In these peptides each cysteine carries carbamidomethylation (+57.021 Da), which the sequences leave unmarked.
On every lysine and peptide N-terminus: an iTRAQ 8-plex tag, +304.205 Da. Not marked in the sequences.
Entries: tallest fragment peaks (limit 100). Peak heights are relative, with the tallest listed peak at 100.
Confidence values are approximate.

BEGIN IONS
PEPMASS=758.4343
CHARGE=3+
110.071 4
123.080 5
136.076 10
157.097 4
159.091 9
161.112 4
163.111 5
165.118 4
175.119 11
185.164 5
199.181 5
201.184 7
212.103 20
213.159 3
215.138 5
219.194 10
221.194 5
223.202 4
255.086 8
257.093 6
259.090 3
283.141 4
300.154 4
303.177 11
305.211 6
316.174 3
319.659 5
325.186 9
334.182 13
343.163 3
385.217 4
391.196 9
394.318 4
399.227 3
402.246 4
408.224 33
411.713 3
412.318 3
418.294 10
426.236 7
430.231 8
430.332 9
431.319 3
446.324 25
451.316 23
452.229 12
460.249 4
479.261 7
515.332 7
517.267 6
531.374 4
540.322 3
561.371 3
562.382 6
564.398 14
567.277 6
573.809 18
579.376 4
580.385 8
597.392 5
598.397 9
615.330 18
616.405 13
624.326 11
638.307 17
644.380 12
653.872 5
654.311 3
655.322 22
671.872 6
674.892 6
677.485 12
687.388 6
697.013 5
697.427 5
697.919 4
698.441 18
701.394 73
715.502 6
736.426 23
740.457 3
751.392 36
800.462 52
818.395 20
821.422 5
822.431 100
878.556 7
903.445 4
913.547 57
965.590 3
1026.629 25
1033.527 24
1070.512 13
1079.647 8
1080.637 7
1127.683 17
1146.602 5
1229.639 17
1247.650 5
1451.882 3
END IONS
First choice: M[Oxidation]N[Deamidated]AIAPNLTILVGELVGAR
Match confidence: 0.99
Close rivals: none found
Calculated mass: 2272.2768 Da; Precursor error: +1.9 ppm; Matched intensity: 49%; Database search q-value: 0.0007; Protein: Nop domain-containing protein (PHATRDRAFT_19552, B7FW92)
Peak annotations: 175.119 is y1, 303.177 is y3, 402.246 is y4, 515.332 is y5, 644.380 is y6, 701.394 is y7, 800.462 is y8, 913.547 is y9, 1026.629 is y10, 1127.683 is y11, 1451.882 is y14, 567.277 is b2, 638.307 is b3, 751.392 is b4, 822.431 is b5, 1033.527 is b7, 1146.602 is b8, 1247.650 is b9, 385.217 is y4-NH3, 1229.639 is b9-H2O, 157.097 is internal VG, 185.164 is internal LV-CO, 212.103 is internal PN, 213.159 is internal LV, 215.138 is internal LT, 283.141 is internal APN, 300.154 is internal N[Deamidated]AI, 325.186 is internal PNL, 399.227 is internal LVGE, 426.236 is internal PNLT, 305.211 is whole tag

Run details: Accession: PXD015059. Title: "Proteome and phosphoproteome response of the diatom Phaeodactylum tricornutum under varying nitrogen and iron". Sample: Phaeodactylum tricornutum. Conditions of this sample: material: cells. Enzymatic digestion was performed using trypsin. Recorded on LTQ Orbitrap Velos.